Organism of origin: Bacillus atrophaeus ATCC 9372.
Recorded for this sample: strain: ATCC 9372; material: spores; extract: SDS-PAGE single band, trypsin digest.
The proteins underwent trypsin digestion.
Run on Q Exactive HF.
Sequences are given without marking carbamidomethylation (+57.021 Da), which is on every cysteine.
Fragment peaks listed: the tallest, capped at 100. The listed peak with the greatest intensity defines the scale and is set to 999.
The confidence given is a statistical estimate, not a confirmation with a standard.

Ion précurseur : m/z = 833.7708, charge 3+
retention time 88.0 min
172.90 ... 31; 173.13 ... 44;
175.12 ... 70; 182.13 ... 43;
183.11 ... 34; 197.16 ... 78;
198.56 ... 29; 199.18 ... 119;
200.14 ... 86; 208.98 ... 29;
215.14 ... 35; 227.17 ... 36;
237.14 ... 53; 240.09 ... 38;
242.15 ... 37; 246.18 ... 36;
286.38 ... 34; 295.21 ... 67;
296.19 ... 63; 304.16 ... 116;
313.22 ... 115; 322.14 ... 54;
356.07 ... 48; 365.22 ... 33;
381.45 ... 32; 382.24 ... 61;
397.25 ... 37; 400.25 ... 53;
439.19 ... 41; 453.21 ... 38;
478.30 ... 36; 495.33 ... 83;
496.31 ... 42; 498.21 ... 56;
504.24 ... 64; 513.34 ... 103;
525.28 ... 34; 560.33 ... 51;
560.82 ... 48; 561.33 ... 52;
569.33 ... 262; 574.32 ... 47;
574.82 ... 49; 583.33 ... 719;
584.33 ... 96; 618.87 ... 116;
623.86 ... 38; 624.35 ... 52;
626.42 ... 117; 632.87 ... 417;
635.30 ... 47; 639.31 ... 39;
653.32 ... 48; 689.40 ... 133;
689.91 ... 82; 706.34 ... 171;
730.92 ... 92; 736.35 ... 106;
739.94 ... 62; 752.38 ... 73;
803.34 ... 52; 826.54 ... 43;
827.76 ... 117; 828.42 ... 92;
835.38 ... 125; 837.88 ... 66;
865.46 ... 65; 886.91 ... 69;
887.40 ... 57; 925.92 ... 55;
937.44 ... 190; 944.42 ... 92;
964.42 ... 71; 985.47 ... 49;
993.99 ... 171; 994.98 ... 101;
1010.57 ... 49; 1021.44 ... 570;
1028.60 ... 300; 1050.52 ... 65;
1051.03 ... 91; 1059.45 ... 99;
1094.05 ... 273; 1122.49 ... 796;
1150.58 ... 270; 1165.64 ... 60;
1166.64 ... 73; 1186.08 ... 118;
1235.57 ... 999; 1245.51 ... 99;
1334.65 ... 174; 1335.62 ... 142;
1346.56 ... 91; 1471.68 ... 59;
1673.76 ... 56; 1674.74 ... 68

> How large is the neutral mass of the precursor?
Neutral mass = 3 × (m/z − 1.00728) = 2498.291 Da.

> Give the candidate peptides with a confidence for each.
KALSILTVSDHVLTGEETTAEER
Confidence: almost certain, 99%
Alternatives: n/a

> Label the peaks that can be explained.
1235.57 = y11 | 1122.49 = y10 | 583.33 = b11²⁺ | 1021.44 = y9 | 632.87 = b12²⁺ | 1028.60 = b10 | 1094.05 = y20²⁺ | 1150.58 = y21²⁺ | 937.44 = y17²⁺ | 1334.65 = y12 | 706.34 = y6 | 993.99 = y18²⁺ | 689.40 = b13²⁺ | 835.38 = y7 | 199.18 = int. IL-CO | 1186.08 = y22²⁺ | 626.42 = b6 | 827.76 = parent-H2O³⁺ | 304.16 = y2 | 313.22 = b3 | 736.35 = y13²⁺ | 513.34 = b5 | 730.92 = b14-H2O²⁺ | 1051.03 = y19²⁺ 13C | 200.14 = b2 | 495.33 = b5-H2O | 1166.64 = b11 13C | 964.42 = y8 | 175.12 = y1 | 886.91 = y16²⁺ | 295.21 = b3-H2O | 1050.52 = y19²⁺ | 504.24 = y4 | 296.19 = b3-NH3 | 739.94 = b14²⁺ | 382.24 = b4-H2O | 1165.64 = b11 | 1471.68 = y13 | 1673.76 = y15 | 237.14 = int. HV | 400.25 = b4 | 624.35 = b12-NH3²⁺ | 985.47 = y18-NH3²⁺ | 574.82 = b11-NH3²⁺ | 574.32 = b11-H2O²⁺ | 826.54 = b8 | 182.13 = b2-H2O | 496.31 = b5-NH3 | 439.19 = int. VSDH | 623.86 = b12-H2O²⁺ | 227.17 = int. IL | 215.14 = int. LT | 183.11 = b2-NH3

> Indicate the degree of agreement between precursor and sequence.
Calculation gives m/z 833.7694, hence an error of +1.7 ppm.

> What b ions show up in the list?
b2, b3, b4, b5, b6, b8, b10, b11, b12, b13 and b14.